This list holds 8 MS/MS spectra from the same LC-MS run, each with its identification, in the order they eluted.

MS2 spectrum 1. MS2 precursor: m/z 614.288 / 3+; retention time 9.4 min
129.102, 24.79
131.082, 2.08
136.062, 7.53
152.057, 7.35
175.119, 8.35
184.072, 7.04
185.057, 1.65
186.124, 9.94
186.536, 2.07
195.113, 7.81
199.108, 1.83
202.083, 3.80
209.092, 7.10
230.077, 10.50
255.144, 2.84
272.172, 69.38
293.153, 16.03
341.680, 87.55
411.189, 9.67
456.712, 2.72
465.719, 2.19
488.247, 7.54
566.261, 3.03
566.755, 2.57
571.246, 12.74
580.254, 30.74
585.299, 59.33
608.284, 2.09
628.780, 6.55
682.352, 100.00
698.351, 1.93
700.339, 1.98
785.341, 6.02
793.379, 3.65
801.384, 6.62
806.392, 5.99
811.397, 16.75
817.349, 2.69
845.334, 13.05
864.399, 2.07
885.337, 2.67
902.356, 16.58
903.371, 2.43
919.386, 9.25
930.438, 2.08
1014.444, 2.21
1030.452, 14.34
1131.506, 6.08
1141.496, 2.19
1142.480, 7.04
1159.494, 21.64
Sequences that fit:
1) NDTDRNEGKEPPSEPR: 99%
Intensity explained: 85%
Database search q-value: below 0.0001
Protein: Endonuclease (Pden_2088, A1B3T6)
Order taken from the database: N1-D2, T3-D4, R5-E7, S13-E14
Assignments: 175.119 = y(1); 186.124 = internal GK; 195.113 = internal PP; 202.083 = a(2); 230.077 = b(2); 255.144 = y(2)-17; 272.172 = y(2); 293.153 = y(5)^2; 341.680 = y(6)^2; 411.189 = internal EPPS; 488.247 = y(4); 571.246 = b(10)-18^2; 580.254 = b(10)^2; 585.299 = y(5); 608.284 = p-18^3; 628.780 = b(11)^2; 682.352 = y(6); 698.351 = y(12)^2; 785.341 = b(14)^2; 793.379 = y(7)-18; 806.392 = y(14)^2; 811.397 = y(7); 817.349 = a(7); 845.334 = b(7); 885.337 = b(8)-17; 902.356 = b(8); 1030.452 = b(9); 1131.506 = a(10); 1141.496 = b(10)-18; 1142.480 = b(10)-17; 1159.494 = b(10)

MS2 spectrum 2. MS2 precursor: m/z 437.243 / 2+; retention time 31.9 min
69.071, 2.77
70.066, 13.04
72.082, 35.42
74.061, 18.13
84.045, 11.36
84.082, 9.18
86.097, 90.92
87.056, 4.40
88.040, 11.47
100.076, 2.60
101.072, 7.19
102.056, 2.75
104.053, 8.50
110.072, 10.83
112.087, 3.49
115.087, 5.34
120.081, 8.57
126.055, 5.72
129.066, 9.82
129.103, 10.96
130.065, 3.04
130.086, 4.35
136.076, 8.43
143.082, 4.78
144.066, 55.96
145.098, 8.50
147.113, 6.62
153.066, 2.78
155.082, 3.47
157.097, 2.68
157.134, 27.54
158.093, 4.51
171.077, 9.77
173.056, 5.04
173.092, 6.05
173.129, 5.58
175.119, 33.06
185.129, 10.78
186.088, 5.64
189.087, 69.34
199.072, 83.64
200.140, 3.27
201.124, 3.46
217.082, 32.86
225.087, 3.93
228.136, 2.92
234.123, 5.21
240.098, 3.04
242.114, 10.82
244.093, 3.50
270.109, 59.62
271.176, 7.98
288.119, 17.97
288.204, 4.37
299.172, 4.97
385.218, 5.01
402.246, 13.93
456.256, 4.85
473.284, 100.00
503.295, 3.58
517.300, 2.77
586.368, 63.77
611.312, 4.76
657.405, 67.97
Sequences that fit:
1) DTAIANLR: 99%
Intensity explained: 72%
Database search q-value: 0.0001
Protein: Chromosome partitioning protein ParA (Pden_0006, A1AXX9)
Order taken from the database: D1-T2
Assignments: 74.061 = immonium T; 86.097 = immonium L/I; 87.056 = immonium N; 88.040 = a(1); 112.087 = immonium R-17; 145.098 = internal TA-28; 155.082 = internal TA-18; 157.134 = internal AI-28; 158.093 = y(1)-17; 173.092 = internal TA; 175.119 = y(1); 185.129 = internal AI; 186.088 = internal AN; 189.087 = a(2); 199.072 = b(2)-18; 200.140 = internal NL-28; 217.082 = b(2); 228.136 = internal NL; 270.109 = b(3)-18; 271.176 = y(2)-17; 288.119 = b(3); 288.204 = y(2); 299.172 = internal IAN; 385.218 = y(3)-17; 402.246 = y(3); 456.256 = y(4)-17; 473.284 = y(4); 586.368 = y(5); 657.405 = y(6)

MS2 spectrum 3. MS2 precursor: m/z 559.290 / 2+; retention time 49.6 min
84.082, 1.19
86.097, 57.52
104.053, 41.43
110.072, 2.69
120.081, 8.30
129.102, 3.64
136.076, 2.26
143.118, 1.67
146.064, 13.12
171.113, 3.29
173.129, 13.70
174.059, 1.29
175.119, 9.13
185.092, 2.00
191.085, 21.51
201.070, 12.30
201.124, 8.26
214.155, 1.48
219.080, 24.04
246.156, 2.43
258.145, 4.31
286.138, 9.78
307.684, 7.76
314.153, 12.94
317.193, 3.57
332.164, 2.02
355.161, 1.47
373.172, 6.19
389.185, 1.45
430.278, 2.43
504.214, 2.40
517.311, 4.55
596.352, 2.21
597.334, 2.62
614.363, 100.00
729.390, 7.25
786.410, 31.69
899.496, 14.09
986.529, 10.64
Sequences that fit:
1) MSLGDPSLAAR: 90%
Intensity explained: 92%
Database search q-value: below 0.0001
Protein: NAD-dependent epimerase/dehydratase (Pden_5023, A1BC39)
Order taken from the database: none
Assignments: 86.097 = immonium L/I; 104.053 = immonium M; 143.118 = internal LG-28; 171.113 = internal LG; 173.129 = internal SL-28; 175.119 = y(1); 185.092 = internal PS; 191.085 = a(2); 201.070 = b(2)-18; 201.124 = internal SL; 219.080 = b(2); 246.156 = y(2); 258.145 = internal SLG; 286.138 = internal LGD; 307.684 = y(6)^2; 314.153 = b(3)-18; 317.193 = y(3); 332.164 = b(3); 373.172 = internal SLGD; 389.185 = b(4); 430.278 = y(4); 504.214 = b(5); 517.311 = y(5); 596.352 = y(6)-18; 597.334 = y(6)-17; 614.363 = y(6); 729.390 = y(7); 786.410 = y(8); 899.496 = y(9); 986.529 = y(10)

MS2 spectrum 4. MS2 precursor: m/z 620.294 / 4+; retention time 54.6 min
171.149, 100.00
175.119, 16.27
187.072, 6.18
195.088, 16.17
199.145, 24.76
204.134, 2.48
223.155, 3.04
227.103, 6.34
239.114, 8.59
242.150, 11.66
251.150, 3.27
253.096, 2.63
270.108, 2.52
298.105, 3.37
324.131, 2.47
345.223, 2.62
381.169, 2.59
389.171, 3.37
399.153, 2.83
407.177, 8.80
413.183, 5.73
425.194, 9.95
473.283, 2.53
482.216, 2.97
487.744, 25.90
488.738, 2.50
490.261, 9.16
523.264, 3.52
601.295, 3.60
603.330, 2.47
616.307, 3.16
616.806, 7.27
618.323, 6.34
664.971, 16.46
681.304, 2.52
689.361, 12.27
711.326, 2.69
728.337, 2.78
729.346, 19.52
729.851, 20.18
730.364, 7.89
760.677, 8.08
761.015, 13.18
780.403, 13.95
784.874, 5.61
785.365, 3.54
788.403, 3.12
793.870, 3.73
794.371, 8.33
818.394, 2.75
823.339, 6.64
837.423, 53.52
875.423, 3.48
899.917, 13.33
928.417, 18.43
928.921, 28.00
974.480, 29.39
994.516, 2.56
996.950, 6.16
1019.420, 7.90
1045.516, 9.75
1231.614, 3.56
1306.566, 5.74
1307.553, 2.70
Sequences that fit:
1) VVWTHGPDEPEWAHGGSYQAVR: 99%
Intensity explained: 77%
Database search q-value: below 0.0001
Protein: Deferrochelatase (Pden_1735, A1B2T8)
Order taken from the database: W3-T4, P7-D8, P10-E11, G16-Y18, A20-V21
Assignments: 171.149 = a(2); 175.119 = y(1); 195.088 = internal HG; 199.145 = b(2); 227.103 = internal EP; 239.114 = internal TH; 270.108 = internal GPD; 345.223 = y(3); 399.153 = internal GPDE; 413.183 = internal PEW; 425.194 = internal WTH; 473.283 = y(4); 482.216 = internal WTHG; 487.744 = y(9)^2; 523.264 = y(10)^2; 616.307 = y(11)^2; 664.971 = y(18)^3; 729.346 = y(13)^2; 729.851 = y(13)^2 M+1; 760.677 = y(20)^3; 761.015 = y(20)^3 M+1; 780.403 = y(7); 784.874 = y(14)-18^2; 785.365 = y(14)-17^2; 793.870 = y(14)^2; 837.423 = y(8); 899.917 = y(16)^2; 928.417 = y(17)^2; 928.921 = y(17)^2 M+1; 974.480 = y(9); 996.950 = y(18)^2; 1045.516 = y(10); 1231.614 = y(11)

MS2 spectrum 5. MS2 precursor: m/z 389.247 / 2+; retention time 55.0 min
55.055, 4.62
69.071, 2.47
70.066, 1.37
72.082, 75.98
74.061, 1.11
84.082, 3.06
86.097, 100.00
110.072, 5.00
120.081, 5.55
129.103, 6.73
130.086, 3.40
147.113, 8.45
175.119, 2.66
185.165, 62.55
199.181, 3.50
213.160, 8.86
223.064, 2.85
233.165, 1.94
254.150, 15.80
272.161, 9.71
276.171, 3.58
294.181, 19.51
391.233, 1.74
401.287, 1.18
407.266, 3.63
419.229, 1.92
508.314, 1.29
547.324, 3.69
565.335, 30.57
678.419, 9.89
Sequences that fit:
1) VIGTLFK: 99%
Intensity explained: 93%
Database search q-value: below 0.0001
Protein: Glutathionylspermidine synthase (Pden_1247, A1B1F8)
Order taken from the database: none
Assignments: 72.082 = immonium V; 74.061 = immonium T; 84.082 = immonium K-17; 86.097 = immonium L/I; 120.081 = immonium F; 129.103 = y(1)-18; 130.086 = y(1)-17; 147.113 = y(1); 185.165 = a(2); 213.160 = b(2); 254.150 = internal IGT-18; 272.161 = internal IGT; 276.171 = y(2)-18; 294.181 = y(2); 407.266 = y(3); 419.229 = internal GTLF; 508.314 = y(4); 547.324 = y(5)-18; 565.335 = y(5); 678.419 = y(6)

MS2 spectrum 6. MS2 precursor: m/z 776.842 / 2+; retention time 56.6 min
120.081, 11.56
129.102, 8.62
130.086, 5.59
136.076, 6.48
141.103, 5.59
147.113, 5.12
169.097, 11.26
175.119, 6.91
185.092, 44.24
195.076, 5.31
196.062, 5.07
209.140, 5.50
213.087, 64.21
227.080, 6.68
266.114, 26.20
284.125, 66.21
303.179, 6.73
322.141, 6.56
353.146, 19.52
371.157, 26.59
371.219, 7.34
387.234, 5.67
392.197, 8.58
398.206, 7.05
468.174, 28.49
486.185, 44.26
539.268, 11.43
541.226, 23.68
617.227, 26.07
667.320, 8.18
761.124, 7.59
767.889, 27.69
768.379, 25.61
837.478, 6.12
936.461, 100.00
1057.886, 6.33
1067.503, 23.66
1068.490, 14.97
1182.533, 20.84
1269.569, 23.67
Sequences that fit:
1) DPASDMPATQFNMK: 99%
Intensity explained: 81%
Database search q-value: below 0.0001
Protein: DNA polymerase III subunit alpha (Pden_1762, A1B2W5)
Order taken from the database: D1-P2, P7-A8, N12-M13
Assignments: 120.081 = immonium F; 129.102 = y(1)-18; 130.086 = y(1)-17; 141.103 = internal PA-28; 147.113 = y(1); 169.097 = internal PA; 185.092 = a(2); 195.076 = b(2)-18; 213.087 = b(2); 266.114 = b(3)-18; 284.125 = b(3); 353.146 = b(4)-18; 371.157 = b(4); 392.197 = y(3); 398.206 = internal PATQ; 468.174 = b(5)-18; 486.185 = b(5); 539.268 = y(4); 617.227 = b(6); 667.320 = y(5); 768.379 = y(6); 936.461 = y(8); 1067.503 = y(9); 1182.533 = y(10); 1269.569 = y(11)

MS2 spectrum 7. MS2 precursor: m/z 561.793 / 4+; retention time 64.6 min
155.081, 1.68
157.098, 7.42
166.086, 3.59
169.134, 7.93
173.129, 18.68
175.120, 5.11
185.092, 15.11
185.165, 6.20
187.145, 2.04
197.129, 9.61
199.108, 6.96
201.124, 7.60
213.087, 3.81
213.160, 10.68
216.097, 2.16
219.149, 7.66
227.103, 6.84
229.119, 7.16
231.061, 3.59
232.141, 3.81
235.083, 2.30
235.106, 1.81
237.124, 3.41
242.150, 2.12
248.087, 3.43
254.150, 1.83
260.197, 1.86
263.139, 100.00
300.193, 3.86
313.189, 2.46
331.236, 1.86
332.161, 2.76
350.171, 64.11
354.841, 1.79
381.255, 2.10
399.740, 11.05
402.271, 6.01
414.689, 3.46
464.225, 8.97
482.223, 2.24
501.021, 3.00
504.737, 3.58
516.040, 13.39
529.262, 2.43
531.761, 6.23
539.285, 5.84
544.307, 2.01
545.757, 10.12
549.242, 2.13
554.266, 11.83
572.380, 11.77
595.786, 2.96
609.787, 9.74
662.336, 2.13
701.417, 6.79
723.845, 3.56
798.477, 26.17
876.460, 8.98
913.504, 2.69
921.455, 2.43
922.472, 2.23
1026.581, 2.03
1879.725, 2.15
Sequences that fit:
1) VPVAHHDGNYQIDPEGLAALK: 99%
Intensity explained: 26%
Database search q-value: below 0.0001
Protein: Phosphoribosylformylglycinamidine synthase subunit PurQ (purQ, A1B6A2)
Order taken from the database: V1-P2, V3-N9, G16-L17, L20-K21
Assignments: 169.134 = a(2); 197.129 = b(2); 242.150 = internal GLA; 260.197 = y(2); 313.189 = internal GLAA; 331.236 = y(3); 399.740 = y(8)^2; 402.271 = y(4); 464.225 = b(9)^2; 539.285 = internal PEGLAA; 545.757 = b(10)^2; 572.380 = y(6); 609.787 = b(11)^2; 701.417 = y(7); 723.845 = b(13)^2; 798.477 = y(8); 913.504 = y(9); 1026.581 = y(10)

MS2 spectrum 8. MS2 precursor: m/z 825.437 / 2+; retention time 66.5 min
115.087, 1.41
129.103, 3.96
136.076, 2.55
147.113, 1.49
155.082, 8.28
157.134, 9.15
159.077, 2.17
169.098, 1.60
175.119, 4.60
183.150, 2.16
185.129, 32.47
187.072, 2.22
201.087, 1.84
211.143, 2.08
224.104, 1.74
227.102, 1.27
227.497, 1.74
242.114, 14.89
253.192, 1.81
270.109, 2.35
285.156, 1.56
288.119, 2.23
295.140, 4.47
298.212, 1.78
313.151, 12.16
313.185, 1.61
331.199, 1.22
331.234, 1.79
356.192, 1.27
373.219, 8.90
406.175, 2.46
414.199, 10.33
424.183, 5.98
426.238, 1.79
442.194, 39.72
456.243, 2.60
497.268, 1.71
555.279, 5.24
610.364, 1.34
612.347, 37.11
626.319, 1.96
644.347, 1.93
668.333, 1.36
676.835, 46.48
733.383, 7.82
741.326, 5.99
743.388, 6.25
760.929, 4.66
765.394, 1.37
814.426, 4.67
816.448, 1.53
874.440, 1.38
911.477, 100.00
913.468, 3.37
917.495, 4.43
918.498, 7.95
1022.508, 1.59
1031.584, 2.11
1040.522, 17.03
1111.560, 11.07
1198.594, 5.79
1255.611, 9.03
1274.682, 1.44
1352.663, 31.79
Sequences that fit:
1) LALPGSAEPAMPAAPTR: 99%
Intensity explained: 81%
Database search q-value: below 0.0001
Protein: Putative transcriptional regulator, MerR family (Pden_1864, A1B367)
Order taken from the database: L1-A2, P12-A14, P15-T16
Assignments: 155.082 = internal PG; 157.134 = a(2); 159.077 = internal SA; 169.098 = internal PA; 175.119 = y(1); 183.150 = internal LP-28; 185.129 = b(2); 201.087 = internal AE; 211.143 = internal LP; 224.104 = internal PGS-18; 227.102 = internal EP; 242.114 = internal PGS; 298.212 = b(3); 313.151 = internal PGSA; 356.192 = y(3)-17; 373.219 = y(3); 442.194 = internal PGSAE; 456.243 = y(9)^2; 612.347 = y(6); 676.835 = y(14)^2; 733.383 = y(15)^2; 743.388 = y(7); 814.426 = y(8); 911.477 = y(9); 1022.508 = y(10)-18; 1040.522 = y(10); 1111.560 = y(11); 1198.594 = y(12); 1255.611 = y(13); 1352.663 = y(14)
Likely co-fragmented peptide: DATSDQITVDAAEAIK/2 at m/z 824.41, with 147.113 = y(1); 187.072 = b(2); 288.119 = b(3); 331.234 = y(3); 816.448 = y(8); 917.495 = y(9)

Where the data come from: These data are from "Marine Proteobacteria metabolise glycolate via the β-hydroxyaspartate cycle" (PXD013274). The sample comes from Paracoccus denitrificans PD1222. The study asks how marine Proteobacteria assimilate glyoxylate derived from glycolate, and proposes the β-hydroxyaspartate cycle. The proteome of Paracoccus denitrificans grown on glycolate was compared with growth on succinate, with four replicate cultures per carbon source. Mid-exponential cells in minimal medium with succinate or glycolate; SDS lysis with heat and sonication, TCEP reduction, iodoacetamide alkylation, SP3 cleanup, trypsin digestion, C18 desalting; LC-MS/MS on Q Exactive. Recorded for this sample: strain: PD1222; material: cells; time: mid-exponential phase; extract: SDS lysate, tryptic peptides (SP3). The digest was prepared with trypsin. Spectra from Q Exactive.